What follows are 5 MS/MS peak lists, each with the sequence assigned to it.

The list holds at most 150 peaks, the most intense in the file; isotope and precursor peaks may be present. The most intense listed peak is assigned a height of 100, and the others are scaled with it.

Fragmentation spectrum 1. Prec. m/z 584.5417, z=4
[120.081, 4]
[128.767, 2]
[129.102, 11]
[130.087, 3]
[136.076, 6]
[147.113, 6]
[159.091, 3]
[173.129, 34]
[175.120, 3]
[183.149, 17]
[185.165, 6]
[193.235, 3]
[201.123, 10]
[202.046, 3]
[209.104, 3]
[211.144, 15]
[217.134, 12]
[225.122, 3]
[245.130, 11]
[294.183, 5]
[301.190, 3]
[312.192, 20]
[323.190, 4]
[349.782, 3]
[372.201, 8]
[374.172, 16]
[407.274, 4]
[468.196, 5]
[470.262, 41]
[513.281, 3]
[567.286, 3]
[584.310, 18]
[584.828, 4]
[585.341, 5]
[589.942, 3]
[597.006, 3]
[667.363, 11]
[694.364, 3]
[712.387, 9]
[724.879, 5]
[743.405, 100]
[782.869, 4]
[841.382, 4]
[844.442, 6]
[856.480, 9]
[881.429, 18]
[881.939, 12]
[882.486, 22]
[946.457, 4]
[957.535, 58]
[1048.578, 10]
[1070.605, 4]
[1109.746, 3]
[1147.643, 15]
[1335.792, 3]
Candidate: SLPFEPTDDGEVLDRPEYKK [good, 90%]
Ion assignments:
120.081: imm. F
129.102: y_1-H2O
130.087: y_1-NH3
136.076: imm. Y
147.113: y_1
173.129: a_2
201.123: b_2
374.172: internal-PFE
667.363: y_11 2+
724.879: y_12 2+
881.429: y_15 2+
1048.578: y_8
1147.643: y_9

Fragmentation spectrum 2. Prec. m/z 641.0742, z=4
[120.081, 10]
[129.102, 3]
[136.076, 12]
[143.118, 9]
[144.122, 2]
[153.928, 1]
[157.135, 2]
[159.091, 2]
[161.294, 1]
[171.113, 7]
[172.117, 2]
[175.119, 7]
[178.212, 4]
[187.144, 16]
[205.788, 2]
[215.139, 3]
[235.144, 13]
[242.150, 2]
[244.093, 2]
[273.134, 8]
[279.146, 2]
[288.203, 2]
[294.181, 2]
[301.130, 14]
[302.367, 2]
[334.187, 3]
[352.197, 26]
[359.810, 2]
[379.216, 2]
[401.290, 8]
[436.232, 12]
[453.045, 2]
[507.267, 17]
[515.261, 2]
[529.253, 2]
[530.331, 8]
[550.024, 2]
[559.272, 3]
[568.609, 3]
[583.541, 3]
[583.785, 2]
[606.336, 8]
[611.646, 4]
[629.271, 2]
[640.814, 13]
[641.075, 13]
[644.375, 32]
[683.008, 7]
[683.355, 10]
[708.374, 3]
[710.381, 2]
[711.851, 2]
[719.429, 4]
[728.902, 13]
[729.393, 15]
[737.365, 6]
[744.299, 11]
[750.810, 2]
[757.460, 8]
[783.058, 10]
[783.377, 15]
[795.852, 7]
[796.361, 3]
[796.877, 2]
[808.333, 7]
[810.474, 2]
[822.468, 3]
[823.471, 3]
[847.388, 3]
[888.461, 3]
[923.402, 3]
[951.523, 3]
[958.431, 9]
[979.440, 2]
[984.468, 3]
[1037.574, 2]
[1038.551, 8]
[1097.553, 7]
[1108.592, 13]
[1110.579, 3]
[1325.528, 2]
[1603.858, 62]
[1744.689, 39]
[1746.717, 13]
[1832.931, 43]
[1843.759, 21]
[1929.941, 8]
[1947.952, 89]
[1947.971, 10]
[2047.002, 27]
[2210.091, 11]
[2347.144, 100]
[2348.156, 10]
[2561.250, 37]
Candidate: TIHYVDGGDFGNREDKINELLR [firm, 99%]
Ion assignments:
120.081: imm. F
136.076: imm. Y
175.119: y_1
187.144: a_2
215.139: b_2
244.093: internal-NE
273.134: internal-HY-CO
288.203: y_2
301.130: internal-HY
334.187: b_3-H2O
352.197: b_3
401.290: y_3
515.261: b_4
530.331: y_4
611.646: y_16 3+
641.075: prec 4+
644.375: y_5
683.008: y_18 3+
728.902: y_12 2+
737.365: y_19 3+
757.460: y_6
783.058: y_20 3+
888.461: y_15 2+
958.431: b_9
1603.858: y_13
1832.931: y_16
1929.941: y_17-H2O
1947.952: y_17
2047.002: y_18
2210.091: y_19
2347.144: y_20
2348.156: y_20 isotope

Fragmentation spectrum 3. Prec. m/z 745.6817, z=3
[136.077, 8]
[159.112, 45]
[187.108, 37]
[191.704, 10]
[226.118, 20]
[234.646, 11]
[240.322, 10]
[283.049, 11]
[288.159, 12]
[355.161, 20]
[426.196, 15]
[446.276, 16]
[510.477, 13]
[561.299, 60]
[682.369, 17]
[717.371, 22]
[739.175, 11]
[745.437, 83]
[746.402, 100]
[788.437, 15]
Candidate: SVTPQEAQSSNGNM(+15.99)NLDSAIR [good, 90%]
Ion assignments:
159.112: a_2
187.108: b_2
288.159: b_3
446.276: y_4
561.299: y_5
788.437: y_7

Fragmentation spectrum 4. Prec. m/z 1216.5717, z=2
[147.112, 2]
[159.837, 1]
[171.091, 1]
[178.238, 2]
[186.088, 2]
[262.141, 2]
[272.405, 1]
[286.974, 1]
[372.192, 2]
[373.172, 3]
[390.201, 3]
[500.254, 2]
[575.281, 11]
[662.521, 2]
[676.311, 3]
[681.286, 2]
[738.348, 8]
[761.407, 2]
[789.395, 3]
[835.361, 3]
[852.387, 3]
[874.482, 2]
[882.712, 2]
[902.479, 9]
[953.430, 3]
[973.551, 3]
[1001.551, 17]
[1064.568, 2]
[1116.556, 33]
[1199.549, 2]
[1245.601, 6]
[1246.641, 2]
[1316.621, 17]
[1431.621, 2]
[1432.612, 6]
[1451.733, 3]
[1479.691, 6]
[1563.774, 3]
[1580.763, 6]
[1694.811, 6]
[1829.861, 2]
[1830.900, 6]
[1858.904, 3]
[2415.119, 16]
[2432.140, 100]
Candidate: RFEENILVDEAYTNYGQQDK [firm, 99%]
Ion assignments:
147.112: y_1
186.088: internal-GQ
262.141: y_2
372.192: y_3-H2O
373.172: y_3-NH3
390.201: y_3
500.254: y_4-H2O
575.281: y_5
676.311: b_5
738.348: y_6
789.395: b_6
835.361: y_7-NH3
852.387: y_7
874.482: a_7
902.479: b_7
953.430: y_8
973.551: a_8
1001.551: b_8
1116.556: b_9
1245.601: b_10
1431.621: y_12
1451.733: a_12
1479.691: b_12
1580.763: b_13
1694.811: b_14
2432.140: prec

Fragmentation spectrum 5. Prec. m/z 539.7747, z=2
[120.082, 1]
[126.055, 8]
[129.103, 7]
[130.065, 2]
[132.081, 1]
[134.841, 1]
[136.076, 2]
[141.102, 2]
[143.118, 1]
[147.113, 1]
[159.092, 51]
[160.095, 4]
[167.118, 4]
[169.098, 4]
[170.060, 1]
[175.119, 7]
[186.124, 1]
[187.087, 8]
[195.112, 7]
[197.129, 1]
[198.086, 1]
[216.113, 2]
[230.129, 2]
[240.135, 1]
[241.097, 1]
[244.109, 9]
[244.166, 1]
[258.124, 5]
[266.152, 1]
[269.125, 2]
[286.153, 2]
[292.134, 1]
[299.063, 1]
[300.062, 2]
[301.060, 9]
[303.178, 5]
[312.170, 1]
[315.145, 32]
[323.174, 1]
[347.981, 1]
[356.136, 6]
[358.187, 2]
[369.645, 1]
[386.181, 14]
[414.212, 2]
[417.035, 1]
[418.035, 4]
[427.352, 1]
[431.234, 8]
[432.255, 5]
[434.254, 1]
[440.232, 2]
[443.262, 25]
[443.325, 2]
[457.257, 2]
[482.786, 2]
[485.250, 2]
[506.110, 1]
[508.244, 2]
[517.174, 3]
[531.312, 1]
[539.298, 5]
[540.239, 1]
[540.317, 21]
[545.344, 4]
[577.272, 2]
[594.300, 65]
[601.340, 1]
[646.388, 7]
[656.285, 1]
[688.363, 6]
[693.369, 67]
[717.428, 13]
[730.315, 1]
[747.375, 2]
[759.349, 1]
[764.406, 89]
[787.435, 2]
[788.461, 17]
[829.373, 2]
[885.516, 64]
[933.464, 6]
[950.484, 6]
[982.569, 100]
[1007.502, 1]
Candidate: AGWAVYQQR [firm, 99%]
Ion assignments:
136.076: imm. Y
159.092: imm. W
160.095: imm. W isotope
175.119: y_1
216.113: internal-GW-CO
230.129: internal-WA-CO
244.109: internal-GW
258.124: internal-WA
286.153: y_2-NH3
303.178: y_2
315.145: b_3
358.187: a_4
386.181: b_4
414.212: y_3-NH3
431.234: y_3
457.257: a_5
485.250: b_5
577.272: y_4-NH3
594.300: y_4
693.369: y_5
747.375: y_6-NH3
759.349: b_7-NH3
764.406: y_6
933.464: y_7-NH3
950.484: y_7
1007.502: y_8

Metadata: Organisms in this study: Spodoptera frugiperda and Trichoplusia ni. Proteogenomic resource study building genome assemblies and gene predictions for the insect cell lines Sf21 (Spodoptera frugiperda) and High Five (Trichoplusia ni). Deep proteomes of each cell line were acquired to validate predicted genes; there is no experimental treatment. The proteins had been digested by trypsin. Multiply charged fragments may be listed at their singly charged m/z, since the data were charge-deconvoluted.